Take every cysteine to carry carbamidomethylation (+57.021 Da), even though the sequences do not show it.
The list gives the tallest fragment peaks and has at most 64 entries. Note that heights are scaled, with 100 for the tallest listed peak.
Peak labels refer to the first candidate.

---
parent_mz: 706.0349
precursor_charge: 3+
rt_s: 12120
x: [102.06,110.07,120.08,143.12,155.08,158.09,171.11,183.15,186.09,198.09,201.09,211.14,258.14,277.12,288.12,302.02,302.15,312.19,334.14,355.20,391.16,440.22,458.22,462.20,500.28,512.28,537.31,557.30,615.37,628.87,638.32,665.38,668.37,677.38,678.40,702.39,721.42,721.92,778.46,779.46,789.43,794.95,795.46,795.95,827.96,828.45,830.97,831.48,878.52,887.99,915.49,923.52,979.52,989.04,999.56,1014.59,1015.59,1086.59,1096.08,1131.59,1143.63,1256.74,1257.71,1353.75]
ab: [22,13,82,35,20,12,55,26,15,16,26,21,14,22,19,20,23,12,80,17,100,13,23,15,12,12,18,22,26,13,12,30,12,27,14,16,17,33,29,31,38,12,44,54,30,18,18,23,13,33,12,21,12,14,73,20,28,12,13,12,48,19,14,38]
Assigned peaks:
615.37,y5
702.39,y6
789.43,y7
999.56,y9
500.28,y9^2
1086.59,y10
1143.63,y11
628.87,y12^2
1353.75,y13
677.38,y13^2
827.96,y16^2
277.12,b2
334.14,b3
391.16,b4
462.20,b5
158.09,y1-17
668.37,y13-18^2
102.06,a1
143.12,internal-LG-28
155.08,internal-PG
171.11,internal-LG
183.15,internal-PL-28
186.09,internal-GGA
211.14,internal-PL
258.14,internal-LGS
302.15,internal-PGF
355.20,internal-PLGS
120.08,imm. F
Proposed sequence: (fo)-TFGGAPGFPLGSPLSSPVFPR (good)
Chemical formula: C100H146N24O27; Calculated mass: 2115.0789 Da; Mass error: +1.9 ppm; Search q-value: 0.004; Species: Homo sapiens; Order not shown by the fragments: T1-F2, P6-F8, P13-L14, P17-R21

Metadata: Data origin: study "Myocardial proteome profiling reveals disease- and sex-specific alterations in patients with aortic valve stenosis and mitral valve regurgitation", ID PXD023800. Taxon: Homo sapiens. The sample: run type: pooled QC; method: Q Exactive HF-X, label-free data-dependent acquisition, unfractionated. Proteolysis: trypsin. The technique used to fragment the peptides was HCD.